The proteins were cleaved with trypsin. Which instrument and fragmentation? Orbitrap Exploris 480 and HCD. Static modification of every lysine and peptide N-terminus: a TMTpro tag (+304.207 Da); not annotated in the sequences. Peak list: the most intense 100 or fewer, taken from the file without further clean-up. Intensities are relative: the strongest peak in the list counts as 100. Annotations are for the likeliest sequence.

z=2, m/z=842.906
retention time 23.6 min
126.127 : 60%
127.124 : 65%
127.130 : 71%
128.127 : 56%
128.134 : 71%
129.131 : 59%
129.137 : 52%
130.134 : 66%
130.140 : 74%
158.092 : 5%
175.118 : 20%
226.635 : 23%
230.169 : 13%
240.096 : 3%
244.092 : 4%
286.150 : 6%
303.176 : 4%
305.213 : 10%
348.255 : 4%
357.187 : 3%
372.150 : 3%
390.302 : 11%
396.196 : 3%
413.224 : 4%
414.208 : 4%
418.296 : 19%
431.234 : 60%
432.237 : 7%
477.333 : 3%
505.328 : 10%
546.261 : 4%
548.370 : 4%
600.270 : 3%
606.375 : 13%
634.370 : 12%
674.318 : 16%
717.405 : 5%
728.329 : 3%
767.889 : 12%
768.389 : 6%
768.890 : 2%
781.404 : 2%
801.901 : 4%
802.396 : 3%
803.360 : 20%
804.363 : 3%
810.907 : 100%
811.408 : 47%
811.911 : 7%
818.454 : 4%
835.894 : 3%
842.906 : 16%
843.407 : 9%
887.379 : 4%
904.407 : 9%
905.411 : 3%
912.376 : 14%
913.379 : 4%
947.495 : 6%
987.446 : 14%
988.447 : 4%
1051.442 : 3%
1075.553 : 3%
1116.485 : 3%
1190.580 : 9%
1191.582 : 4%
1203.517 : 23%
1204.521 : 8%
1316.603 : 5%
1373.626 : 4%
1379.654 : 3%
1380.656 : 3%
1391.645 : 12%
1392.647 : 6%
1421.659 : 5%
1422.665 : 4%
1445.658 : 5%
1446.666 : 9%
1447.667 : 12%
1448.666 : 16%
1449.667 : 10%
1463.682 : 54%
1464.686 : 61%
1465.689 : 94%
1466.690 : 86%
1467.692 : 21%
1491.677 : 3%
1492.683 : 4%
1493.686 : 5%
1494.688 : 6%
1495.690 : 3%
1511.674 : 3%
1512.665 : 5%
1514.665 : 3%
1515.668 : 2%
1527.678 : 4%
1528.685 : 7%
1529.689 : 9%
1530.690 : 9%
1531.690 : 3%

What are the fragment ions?
126.127: reporter ion; 127.124: reporter ion; 127.130: reporter ion; 128.127: reporter ion; 128.134: reporter ion; 129.131: reporter ion; 129.137: reporter ion; 130.134: reporter ion; 130.140: reporter ion; 158.092: y1-NH3; 175.118: y1; 286.150: y2-NH3; 303.176: y2; 305.213: tag ion; 372.150: int. QDQ; 390.302: a1; 413.224: y3-H2O; 414.208: y3-NH3; 418.296: b1; 431.234: y3; 432.237: y3 iso1; 477.333: a2; 505.328: b2; 546.261: y4; 606.375: a3; 634.370: b3; 674.318: y5; 717.405: b4-CH4SO; 781.404: b4; 803.360: y6; 804.363: y6 iso1; 810.907: parent-CH4SO^2+; 811.408: parent-CH4SO^2+ iso1; 811.911: parent-CH4SO^2+ iso2; 818.454: b5-CH4SO; 842.906: parent^2+; 843.407: parent^2+ iso1; 887.379: y7-NH3; 904.407: y7; 905.411: y7 iso1; 947.495: b6-CH4SO; 987.446: y8-CH4SO; 988.447: y8-CH4SO iso1; 1051.442: y8; 1075.553: b7-CH4SO; 1116.485: y9-CH4SO; 1190.580: b8-CH4SO; 1191.582: b8-CH4SO iso1; 1203.517: y10-CH4SO; 1204.521: y10-CH4SO iso1; 1492.683: b10-H2O; 1493.686: b10-H2O iso1; 1494.688: b10-H2O iso2; 1495.690: b10-H2O iso3

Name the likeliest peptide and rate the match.
LSEM(ox)TEQDQQR (0.99)

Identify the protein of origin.
Creatine kinase S-type, mitochondrial (Ckmt2, Q6P8J7), residues 210 to 220.

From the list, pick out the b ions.
b1, b2, b3 and b4.

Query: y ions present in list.
y1, y2, y3, y4, y5, y6, y7 and y8.